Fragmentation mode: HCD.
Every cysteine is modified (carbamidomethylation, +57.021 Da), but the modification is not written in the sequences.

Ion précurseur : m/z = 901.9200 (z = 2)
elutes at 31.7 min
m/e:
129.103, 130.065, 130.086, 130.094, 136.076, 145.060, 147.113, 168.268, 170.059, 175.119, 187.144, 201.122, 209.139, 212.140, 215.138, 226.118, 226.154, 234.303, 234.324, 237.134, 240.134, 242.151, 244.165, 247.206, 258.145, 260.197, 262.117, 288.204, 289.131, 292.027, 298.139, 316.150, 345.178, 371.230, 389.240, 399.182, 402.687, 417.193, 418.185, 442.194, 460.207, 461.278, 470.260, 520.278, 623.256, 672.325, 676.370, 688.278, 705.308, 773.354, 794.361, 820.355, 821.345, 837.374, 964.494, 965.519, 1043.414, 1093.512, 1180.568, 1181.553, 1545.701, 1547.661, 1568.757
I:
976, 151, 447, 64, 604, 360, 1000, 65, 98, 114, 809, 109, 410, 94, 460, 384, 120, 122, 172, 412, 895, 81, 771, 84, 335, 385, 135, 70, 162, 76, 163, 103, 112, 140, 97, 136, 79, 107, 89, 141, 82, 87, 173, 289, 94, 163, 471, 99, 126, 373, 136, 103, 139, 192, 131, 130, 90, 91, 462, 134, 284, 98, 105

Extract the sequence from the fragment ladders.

The precursor ion (m/z 901.9200, charge 2+) has a neutral mass of 1801.825 Da.

Reading the y ions from the C-terminus, with water plus a proton (19.018) as the start:
y1 147.113: +128.095 = K
y2 260.197: +113.084 = L/I
y3 389.240: +129.043 = E
y4 520.278: +131.038 = M
y 676.370: +156.092 = a gap that may be R, or G + V (this step gives no order)
y 964.494: +288.124 = a gap that may be C(+57.02) + K (this step gives no order)
y 1180.568: +216.074 = a gap that may be D + T, or E + S (this step gives no order)
y 1545.701: +365.133 = a gap (residues unknown)
Taking the last y ion from MH+ leaves 257.13 = a gap that may be A + W, or E + K, or R + T (this step gives no order)

b series, N-terminal residue first, counted from a proton (1.007):
b 145.060: +144.053 = a gap that may be G + S (this step gives no order)
b 258.145: +113.085 = L/I
b 345.178: +87.033 = S
b 460.207: +115.029 = D
b 623.256: +163.049 = Y

Result: [144.053 Da]LSDY[216.074 Da][288.124 Da][156.092 Da]MELK, incomplete where a mass is shown. Each L may be isoleucine.

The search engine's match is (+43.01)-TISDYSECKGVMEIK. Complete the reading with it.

(+43.01)-T accounts for the 144.053 gap (calc. 144.053).
SE accounts for the 216.074 gap (calc. 216.075).
C(+57.02)K accounts for the 288.124 gap (calc. 288.126).
GV accounts for the 156.092 gap (calc. 156.090).
Total: 1801.823 Da calculated, 1801.825 Da from the precursor.

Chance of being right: 0.99
Ions assigned:
y1-H2O+	129.103
y1-NH3+	130.086
immonium Y	136.076
b1+	145.060
y1+	147.113
int IS	201.122
b2-H2O+	240.134
b2+	258.145
y2+	260.197
int CK	289.131
int ISD-H2O	298.139
int ISD	316.150
b3+	345.178
y3-H2O+	371.230
y3+	389.240
b4-H2O+	442.194
b4+	460.207
y4+	520.278
b5+	623.256
y11++	672.325
y6+	676.370
y13++	773.354
b14-NH3++	820.355
b7-H2O+	821.345
y8+	964.494
y10+	1180.568
y13+	1545.701